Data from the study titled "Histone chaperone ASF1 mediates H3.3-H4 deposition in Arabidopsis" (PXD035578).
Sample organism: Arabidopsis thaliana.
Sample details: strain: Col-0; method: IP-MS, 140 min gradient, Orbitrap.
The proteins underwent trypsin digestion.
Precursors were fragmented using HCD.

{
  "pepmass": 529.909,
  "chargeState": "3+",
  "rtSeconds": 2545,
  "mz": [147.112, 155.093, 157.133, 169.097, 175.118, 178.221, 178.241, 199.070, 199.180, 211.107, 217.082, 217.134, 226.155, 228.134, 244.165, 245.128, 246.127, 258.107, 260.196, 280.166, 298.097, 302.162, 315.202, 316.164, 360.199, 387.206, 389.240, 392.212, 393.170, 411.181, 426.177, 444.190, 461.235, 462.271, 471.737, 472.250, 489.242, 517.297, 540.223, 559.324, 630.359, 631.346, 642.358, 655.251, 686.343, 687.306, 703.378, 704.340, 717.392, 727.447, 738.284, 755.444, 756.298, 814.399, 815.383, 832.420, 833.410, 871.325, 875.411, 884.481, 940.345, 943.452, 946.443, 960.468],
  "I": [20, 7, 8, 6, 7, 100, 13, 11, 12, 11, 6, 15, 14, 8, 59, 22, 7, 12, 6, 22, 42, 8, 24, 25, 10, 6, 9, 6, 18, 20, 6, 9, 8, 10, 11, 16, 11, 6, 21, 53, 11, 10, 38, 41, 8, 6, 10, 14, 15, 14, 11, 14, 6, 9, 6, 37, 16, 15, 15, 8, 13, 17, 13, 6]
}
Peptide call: HC(+57.02)IEDTDSAPFAPK, 99%
Modified residues: carbamidomethylation on C2 | Formula: C68H102N18O24S | Theoretical neutral mass: 1586.7035 Da | Intensity explained: 52% | Bonds covered: 12 of 13 | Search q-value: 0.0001 | Precursor neutral mass: 1586.705 Da | Stretches of unproven order: H1-C2
Labelled peaks:
y1 147.112
internal-AP 169.097
internal-DT-H2O 199.070
internal-DT 217.082
internal-PF-CO 217.134
y2-H2O 226.155
y2 244.165
internal-PF 245.128
y5²⁺ 280.166
b2 298.097
y3 315.202
internal-APF 316.164
b3-H2O 393.170
b3 411.181
y4 462.271
b4 540.223
y5 559.324
y6 630.359
b5 655.251
y7 717.392
b6-H2O 738.284
b6 756.298
y8 832.420
b7 871.325
b8-H2O 940.345
Likely interfering peptide: RLDSIGLENTEANR (3+, m/z 529.94): y1 175.118, y3 360.199, b4 472.250, y4 489.242, b6 642.358, b7 755.444, b8 884.481